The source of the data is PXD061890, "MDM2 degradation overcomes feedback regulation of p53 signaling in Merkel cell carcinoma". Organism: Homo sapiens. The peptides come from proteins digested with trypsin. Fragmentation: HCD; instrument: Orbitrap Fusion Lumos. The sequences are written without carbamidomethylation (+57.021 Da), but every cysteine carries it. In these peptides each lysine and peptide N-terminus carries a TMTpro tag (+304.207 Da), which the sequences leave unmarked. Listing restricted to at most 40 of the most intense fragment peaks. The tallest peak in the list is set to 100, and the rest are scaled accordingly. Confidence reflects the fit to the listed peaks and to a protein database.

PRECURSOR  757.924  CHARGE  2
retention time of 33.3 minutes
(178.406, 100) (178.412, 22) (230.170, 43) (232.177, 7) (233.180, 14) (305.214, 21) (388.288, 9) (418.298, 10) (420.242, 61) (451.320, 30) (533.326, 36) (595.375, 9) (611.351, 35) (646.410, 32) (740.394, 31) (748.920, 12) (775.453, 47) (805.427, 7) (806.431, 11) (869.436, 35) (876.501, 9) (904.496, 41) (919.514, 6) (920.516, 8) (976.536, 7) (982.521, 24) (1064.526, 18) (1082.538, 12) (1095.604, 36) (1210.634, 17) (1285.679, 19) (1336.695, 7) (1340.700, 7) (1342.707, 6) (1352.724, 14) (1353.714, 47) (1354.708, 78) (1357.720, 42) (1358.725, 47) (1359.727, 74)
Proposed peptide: DLLEECK, almost certain, 99%
Molecular formula: C53[13C]14H113N11[15N]4O21S
Calculated mass: 1513.8307 Da
Intensity explained: 43%
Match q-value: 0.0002
Protein match: Ubiquitin carboxyl-terminal hydrolase 7 (USP7, Q93009)
Protein positions: 920-926
Organism: Homo sapiens
Observed mass: 1513.833 Da
Interpreted peaks: y1 451.320; y2 611.351; y3 740.394; y4 869.436; y5 982.521; y6 1095.604; b1 420.242; b2 533.326; b3 646.410; b4 775.453; b5 904.496; b6 1064.526; a5 876.501; parent-H2O++ 748.920; tag ion 305.214